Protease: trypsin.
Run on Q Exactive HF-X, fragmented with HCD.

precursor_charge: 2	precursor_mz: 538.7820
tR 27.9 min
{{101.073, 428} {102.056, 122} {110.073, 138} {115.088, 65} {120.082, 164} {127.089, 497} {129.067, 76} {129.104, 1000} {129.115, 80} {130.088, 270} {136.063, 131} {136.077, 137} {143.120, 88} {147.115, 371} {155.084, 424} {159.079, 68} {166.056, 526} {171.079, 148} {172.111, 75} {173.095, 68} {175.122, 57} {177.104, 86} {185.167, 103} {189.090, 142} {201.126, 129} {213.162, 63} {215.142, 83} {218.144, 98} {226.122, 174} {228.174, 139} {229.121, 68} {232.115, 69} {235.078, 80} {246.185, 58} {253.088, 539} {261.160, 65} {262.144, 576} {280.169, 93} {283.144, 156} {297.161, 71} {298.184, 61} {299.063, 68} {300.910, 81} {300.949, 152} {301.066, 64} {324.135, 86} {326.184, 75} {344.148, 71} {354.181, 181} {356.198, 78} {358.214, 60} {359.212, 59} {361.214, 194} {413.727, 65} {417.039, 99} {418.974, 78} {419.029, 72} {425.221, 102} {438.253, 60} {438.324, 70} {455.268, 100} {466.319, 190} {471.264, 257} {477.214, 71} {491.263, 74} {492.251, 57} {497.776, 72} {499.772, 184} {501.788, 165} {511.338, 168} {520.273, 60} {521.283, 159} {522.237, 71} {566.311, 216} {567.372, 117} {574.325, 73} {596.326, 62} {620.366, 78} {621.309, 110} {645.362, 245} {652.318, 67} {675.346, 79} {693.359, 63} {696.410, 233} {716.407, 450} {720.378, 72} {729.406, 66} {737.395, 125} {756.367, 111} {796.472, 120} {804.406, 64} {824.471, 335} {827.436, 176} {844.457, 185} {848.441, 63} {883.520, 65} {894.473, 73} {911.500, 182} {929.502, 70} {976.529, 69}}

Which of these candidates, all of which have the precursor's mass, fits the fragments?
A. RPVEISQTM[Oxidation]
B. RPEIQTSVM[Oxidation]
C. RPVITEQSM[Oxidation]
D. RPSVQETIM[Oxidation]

The answer is C. Matches (b and y ions) = 3 for A, 2 for B, 7 for C and 2 for D.

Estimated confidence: 0.99
Interpreted peaks: y1 (166.06), y2 (253.09), b4 (466.32), b5 (567.37), b6 (696.41), b7 (824.47), b8 (911.50), y2-CH4SO (189.09), y2-H2O (235.08), b8-NH3 (894.47), a1 (129.12), a4 (438.32), a7 (796.47), immonium Q (101.07), immonium E (102.06)